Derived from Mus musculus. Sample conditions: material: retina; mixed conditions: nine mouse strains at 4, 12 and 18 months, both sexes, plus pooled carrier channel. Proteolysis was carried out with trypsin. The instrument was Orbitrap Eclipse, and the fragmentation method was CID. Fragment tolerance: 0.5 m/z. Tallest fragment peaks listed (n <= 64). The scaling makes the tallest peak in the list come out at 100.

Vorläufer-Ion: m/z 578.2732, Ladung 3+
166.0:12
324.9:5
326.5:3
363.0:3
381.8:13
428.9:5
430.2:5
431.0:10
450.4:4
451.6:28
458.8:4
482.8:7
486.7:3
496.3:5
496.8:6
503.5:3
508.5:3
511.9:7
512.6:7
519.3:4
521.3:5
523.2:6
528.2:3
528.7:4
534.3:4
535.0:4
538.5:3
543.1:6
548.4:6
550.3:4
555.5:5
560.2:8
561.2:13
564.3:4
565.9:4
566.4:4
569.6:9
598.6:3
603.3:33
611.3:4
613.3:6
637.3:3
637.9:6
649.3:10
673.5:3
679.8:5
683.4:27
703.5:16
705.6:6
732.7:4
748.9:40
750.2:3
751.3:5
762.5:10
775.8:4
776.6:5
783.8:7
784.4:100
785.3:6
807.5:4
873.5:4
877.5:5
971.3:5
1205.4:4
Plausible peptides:
#1 (+304.21)-IC(+57.02)ALDDNVC(+57.02)MAF - probable, 90%
Modifications: a TMTpro tag on the N-terminus, carbamidomethylation on C2 and carbamidomethylation on C9; Elemental formula: C67[13C]7H118N16[15N]2O23S3; Calculated mass: 1731.7955 Da; Error: +1.3 ppm; Intensity explained: 49%; From protein: Proteasome subunit alpha type-7 (Psma7, Q9Z2U0); Protein positions: 62-73; Observed mass: 1731.798 Da; Order not fixed by the main ion series: I1-A3, N7-V8
Explained peaks:
mz,ion
166.0,y1+
528.2,y4+
971.3,y8+
649.3,b3+
762.5,b4+
381.8,b4++
877.5,b5+
496.8,b6++
603.3,b8++
683.4,b9++
748.9,b10++
784.4,b11++
560.2,b2-H2O+
550.3,a2+